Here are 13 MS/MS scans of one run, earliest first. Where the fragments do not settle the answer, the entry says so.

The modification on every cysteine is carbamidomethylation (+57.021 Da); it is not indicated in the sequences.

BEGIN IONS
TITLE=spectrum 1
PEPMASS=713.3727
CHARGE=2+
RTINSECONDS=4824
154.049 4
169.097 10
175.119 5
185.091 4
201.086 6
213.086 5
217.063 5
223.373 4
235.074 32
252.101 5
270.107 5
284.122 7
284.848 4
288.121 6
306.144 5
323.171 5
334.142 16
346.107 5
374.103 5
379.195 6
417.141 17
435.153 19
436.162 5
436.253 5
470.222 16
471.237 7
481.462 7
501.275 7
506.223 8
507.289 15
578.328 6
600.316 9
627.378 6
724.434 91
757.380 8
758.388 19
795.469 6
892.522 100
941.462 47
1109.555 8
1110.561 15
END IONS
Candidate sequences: {"AESM(ox)VPAPPQLAAK": 0.99}
Monoisotopic mass: 1424.7334 Da
Peptide ends: one end was not made by the enzyme
Interpreted peaks:
PA internal	169.097
b2+	201.086
SM(ox)-H2O internal	217.063
SM(ox) internal	235.074
b3-H2O+	270.107
b3+	288.121
PPQ internal	323.171
SM(ox)V internal	334.142
b4-H2O+	417.141
b4+	435.153
PPQL internal	436.253
b5-CH4SO+	470.222
PPQLA internal	507.289
PPQLAA internal	578.328
y6+	627.378
y7+	724.434
y8+	795.469
y9+	892.522

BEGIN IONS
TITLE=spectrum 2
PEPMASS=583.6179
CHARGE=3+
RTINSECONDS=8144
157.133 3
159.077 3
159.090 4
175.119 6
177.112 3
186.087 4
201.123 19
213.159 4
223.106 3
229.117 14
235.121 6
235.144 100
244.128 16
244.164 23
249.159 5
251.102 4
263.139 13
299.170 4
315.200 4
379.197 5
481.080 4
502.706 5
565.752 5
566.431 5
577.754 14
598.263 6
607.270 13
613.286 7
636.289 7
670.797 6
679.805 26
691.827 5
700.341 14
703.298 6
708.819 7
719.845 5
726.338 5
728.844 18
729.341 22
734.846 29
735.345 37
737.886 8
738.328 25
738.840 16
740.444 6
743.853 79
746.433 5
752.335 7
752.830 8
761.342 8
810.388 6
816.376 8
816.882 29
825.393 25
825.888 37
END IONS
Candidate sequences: unidentified

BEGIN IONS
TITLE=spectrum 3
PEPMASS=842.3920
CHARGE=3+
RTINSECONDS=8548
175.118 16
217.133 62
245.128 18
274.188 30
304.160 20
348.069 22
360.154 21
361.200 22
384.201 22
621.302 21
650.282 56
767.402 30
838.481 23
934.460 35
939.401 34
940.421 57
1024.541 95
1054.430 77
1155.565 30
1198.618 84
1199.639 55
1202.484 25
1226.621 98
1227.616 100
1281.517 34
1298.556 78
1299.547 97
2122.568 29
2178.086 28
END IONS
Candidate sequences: {"GSIPVRLDADMAPFDSCAQQSMK at M+1": 0.90}
Monoisotopic mass: 2523.1556 Da
Interpreted peaks:
PFD internal	360.154
y5+	621.302
b8+	838.481
y8+	939.401
b10+	1024.541
y9+	1054.430
a12+	1198.618
b12+	1226.621
b12+ M+1	1227.616
y11-NH3+	1281.517
y11+	1298.556

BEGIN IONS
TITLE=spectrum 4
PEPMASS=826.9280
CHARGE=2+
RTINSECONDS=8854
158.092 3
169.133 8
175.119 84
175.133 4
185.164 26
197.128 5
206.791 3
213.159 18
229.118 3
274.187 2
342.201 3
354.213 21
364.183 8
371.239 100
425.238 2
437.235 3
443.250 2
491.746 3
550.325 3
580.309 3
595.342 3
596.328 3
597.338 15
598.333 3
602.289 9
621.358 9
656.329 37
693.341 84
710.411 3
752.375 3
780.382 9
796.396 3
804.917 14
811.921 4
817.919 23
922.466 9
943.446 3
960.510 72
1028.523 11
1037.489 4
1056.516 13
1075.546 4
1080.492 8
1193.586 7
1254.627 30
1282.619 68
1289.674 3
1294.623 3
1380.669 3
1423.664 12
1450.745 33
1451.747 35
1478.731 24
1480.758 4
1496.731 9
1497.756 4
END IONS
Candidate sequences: {"LVETLDSYIPEPVR and a sodium ion in place of a proton (+21.982 Da), position not fixed by the fragments": 0.90}
Interpreted peaks:
y1-NH3+	158.092
PV-CO internal	169.133
y1+	175.119
a2+	185.164
PV internal	197.128
b2+	213.159
LD internal	229.118
y2+	274.187
y3-NH3+	354.213
b3+	364.183
y3+	371.239
IPEP internal	437.235
y5-NH3+	580.309
y5+	597.338
b6+	693.341
y6+	710.411
a7+	752.375
b7+	780.382
precursor-H2O++	817.919
b8+	943.446
y8+	960.510
a9+	1028.523
b9+	1056.516
y9+	1075.546
a11+	1254.627
b11+	1282.619
y11+	1289.674
y12-NH3+	1423.664
a13+	1450.745
a13+ M+1	1451.747
b13+	1478.731

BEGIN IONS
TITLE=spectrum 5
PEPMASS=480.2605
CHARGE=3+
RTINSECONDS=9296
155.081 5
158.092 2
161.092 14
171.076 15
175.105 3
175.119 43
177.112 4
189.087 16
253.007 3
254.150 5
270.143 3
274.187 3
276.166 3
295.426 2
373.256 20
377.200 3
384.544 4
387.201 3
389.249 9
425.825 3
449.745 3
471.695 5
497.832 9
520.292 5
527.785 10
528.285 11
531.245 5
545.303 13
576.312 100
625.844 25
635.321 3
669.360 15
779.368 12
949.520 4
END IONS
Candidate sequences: {"TSVPGVFAIGDVVR plus a sodium ion in place of a proton (+21.982 Da), site not determined": 0.90}
Interpreted peaks:
PG internal	155.081
y1-NH3+	158.092
a2+	161.092
b2-H2O+	171.076
y1+	175.119
b2+	189.087
VPG internal	254.150
b3-H2O+	270.143
y2+	274.187
y3+	373.256
y11+++	384.544
y8++	449.745
y10++	527.785
y10++ M+1	528.285
y11++	576.312
y12++	625.844
y13++	669.360

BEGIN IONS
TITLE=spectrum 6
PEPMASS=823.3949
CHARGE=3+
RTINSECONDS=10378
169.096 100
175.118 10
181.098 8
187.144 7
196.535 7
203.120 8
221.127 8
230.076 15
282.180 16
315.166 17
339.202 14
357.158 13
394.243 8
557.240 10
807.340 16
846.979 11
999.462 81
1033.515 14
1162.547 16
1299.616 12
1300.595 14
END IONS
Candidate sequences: {"GMPAIPAMQEAAHELISEQCQR at M+1": 0.90}
Monoisotopic mass: 2466.1454 Da
Interpreted peaks:
PA internal	169.096
y1+	175.118
PAI internal	282.180
b4+	357.158
PAMQE internal	557.240
y6+	807.340
y17++	999.462
y8+	1033.515
y9+	1162.547
y10+	1299.616

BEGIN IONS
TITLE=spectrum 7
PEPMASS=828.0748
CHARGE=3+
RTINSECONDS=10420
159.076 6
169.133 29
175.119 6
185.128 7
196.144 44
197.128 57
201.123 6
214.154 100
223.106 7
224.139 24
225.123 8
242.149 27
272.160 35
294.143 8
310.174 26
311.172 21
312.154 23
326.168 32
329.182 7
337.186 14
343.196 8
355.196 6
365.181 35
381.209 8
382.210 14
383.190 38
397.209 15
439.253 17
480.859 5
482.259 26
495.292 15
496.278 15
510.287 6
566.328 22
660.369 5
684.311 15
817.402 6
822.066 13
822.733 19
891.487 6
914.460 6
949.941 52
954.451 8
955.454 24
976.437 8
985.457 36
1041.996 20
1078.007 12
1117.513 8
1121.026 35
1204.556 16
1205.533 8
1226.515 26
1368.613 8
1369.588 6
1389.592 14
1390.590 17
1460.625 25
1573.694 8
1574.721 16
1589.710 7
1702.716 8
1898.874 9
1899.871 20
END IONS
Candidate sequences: unidentified

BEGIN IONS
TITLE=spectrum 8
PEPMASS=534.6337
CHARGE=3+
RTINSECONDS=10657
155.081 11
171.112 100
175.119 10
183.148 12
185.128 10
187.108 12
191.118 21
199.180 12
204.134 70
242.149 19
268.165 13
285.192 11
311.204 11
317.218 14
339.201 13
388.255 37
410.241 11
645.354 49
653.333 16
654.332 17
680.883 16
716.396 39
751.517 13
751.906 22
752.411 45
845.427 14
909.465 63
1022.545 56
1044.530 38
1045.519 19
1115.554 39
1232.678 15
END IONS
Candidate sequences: {"VAAAGPLLAAELDALGK plus a sodium ion in place of a proton (+21.982 Da), site not determined": 0.90}
Interpreted peaks:
GP internal	155.081
b2+	171.112
LA internal	185.128
y2-NH3+	187.108
y2+	204.134
b3+	242.149
GPL internal	268.165
y3+	317.218
AGPL internal	339.201
y4+	388.255
y13++	645.354
y14++	680.883
y15++	716.396
y16++	751.906
y9+	909.465
y10+	1022.545
y12+	1232.678

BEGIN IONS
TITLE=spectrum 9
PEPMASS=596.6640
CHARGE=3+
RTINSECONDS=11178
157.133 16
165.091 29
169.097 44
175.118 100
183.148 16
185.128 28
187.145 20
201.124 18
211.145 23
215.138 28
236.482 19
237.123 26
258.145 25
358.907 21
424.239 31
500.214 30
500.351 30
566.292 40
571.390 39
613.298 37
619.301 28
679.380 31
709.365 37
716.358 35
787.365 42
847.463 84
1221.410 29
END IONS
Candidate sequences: {"LPWSELLTPAIGYAQK at M+1": 0.90}
Monoisotopic mass: 1785.9665 Da
Interpreted peaks:
a2+	183.148
b2+	211.145
y2-NH3+	258.145
y8++	424.239
PWSE internal	500.214
y5+	566.292
b5+	613.298
y6+	679.380
y8+	847.463

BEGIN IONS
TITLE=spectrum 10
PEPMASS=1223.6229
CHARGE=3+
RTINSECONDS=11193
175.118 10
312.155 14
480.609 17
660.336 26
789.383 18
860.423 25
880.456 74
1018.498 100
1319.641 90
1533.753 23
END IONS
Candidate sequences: {"DPVFGPGPLPGTISGLASCQALNVSTLGTAEANNVSR at M+1": 0.45, "DPVFGPGPLPGTISGLASCQALN(deam)VSTLGTAEANNVSR": 0.15}
The extra dalton could be deamidation or an isotope peak.
Interpreted peaks, taking the likeliest candidate:
y1+	175.118
b3+	312.155
y6+	660.336
y7+	789.383
y8+	860.423
b9+	880.456
y10+	1018.498
y13+	1319.641

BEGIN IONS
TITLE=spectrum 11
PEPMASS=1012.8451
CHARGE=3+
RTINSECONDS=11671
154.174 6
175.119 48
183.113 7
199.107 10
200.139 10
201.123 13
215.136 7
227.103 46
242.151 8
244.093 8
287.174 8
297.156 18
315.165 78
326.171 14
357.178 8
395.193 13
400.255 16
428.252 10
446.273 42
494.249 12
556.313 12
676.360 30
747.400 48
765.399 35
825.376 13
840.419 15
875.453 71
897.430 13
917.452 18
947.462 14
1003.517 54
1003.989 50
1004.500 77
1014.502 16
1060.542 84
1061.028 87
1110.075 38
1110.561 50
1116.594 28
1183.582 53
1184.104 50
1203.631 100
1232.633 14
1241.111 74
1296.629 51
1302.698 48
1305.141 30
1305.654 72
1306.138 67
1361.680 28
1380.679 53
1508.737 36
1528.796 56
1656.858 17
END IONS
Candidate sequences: {"ISNLQDFVLNVDQPEVSLQQATESALR with a sodium ion in place of a proton (+21.982 Da) (unlocalised)": 0.90}
Interpreted peaks:
y1+	175.119
b2-H2O+	183.113
PE-CO internal	199.107
b2+	201.123
PE internal	227.103
LQ internal	242.151
QD internal	244.093
a3+	287.174
b3-H2O+	297.156
b3+	315.165
PEV internal	326.171
LQD internal	357.178
a4+	400.255
b4+	428.252
y4+	446.273
b5+	556.313
y6+	676.360
y7+	747.400
y8+	875.453
y16++	897.430
y9+	1003.517
y18++	1003.989
y19++	1060.542
y20++	1110.075
y10+	1116.594
y21++	1183.582
y11+	1203.631
y22++	1241.111
y23-NH3++	1296.629
y12+	1302.698
y23++	1305.141
y23++ M+1	1305.654
y24++	1361.680
b12+	1380.679
b13+	1508.737
y14+	1528.796
y15+	1656.858

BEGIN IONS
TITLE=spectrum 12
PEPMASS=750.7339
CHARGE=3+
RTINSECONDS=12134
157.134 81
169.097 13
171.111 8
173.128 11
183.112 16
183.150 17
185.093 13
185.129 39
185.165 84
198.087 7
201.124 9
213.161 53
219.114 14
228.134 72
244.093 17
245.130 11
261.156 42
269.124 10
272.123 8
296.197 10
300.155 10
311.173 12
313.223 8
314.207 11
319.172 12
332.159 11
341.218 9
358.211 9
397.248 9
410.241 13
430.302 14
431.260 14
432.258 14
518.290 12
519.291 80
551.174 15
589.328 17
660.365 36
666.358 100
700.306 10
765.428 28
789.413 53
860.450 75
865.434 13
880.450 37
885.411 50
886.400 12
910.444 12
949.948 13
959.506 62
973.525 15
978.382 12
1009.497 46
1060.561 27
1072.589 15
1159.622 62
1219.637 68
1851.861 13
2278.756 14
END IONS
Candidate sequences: {"LVTTPAYMLAQSIAEAASGINK at M+1": 0.99}
Monoisotopic mass: 2248.1773 Da
Interpreted peaks:
a2+	185.165
b2+	213.161
y2+	261.156
AEA internal	272.123
b3-H2O+	296.197
TTP internal	300.155
b3+	314.207
PAY internal	332.159
b4-H2O+	397.248
y4+	431.260
y5+	518.290
y5+ M+1	519.291
y6+	589.328
y7+	660.365
y8+	789.413
y9+	860.450
y19-H2O++	959.506
y10+	973.525
y11+	1060.561

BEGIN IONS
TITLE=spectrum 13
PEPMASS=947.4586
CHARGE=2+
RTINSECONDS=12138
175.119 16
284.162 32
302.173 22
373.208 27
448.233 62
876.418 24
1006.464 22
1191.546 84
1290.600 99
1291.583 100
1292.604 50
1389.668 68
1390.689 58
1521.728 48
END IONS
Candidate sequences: {"TSLAMVVADELEADWSR at M+1": 0.99}
Monoisotopic mass: 1891.8986 Da
Interpreted peaks:
y1+	175.119
b3-H2O+	284.162
b3+	302.173
b4+	373.208
y3+	448.233
y7+	876.418
y10+	1191.546
y11+	1290.600
y12+	1389.668

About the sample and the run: Species of origin: Pseudomonas aeruginosa PAO1. Cell pellets lysed in HEPES/SDS, benzonase, DTT/iodoacetamide, magnetic bead (SP3-like) clean-up, trypsin digestion; C18 nanoLC 240-min gradient on Q Exactive, DDA top10 and DIA 24 m/z windows. Experimental condition: material: cells; medium: M9 minimal medium; time: 16 h (mid-log phase). For digestion, trypsin was used. These spectra were measured on Q Exactive.